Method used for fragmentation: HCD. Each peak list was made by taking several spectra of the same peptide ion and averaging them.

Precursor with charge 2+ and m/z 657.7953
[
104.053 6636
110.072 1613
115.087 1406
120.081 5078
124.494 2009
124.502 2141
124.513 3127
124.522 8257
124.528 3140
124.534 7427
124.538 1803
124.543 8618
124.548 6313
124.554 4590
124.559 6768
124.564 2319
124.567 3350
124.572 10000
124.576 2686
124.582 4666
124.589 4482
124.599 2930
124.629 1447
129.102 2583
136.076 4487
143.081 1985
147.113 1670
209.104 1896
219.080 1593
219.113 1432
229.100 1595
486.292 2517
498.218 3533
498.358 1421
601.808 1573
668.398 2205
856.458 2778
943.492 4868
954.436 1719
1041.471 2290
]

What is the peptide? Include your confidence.
AAMSGMLS[+79.9663]PELK
Estimated probability: 99%

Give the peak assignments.
104.053 (imm M), 943.492 (y9-98), 856.458 (y8-98), 129.102 (y1-18), 486.292 (y4), 1041.471 (y9), 668.398 (y6-98), 143.081 (b2), 954.436 (y8), 147.113 (y1), 115.087 (a2)

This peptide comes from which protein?
Translation initiation factor IF-2 (infB, P0A705), residues 780 to 791.

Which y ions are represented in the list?
y1, y4, y8 and y9.

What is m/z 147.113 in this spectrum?
The peak at m/z 147.113 is assigned to y1, which represents the last residue (K), charge 1+.

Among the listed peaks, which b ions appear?
b2.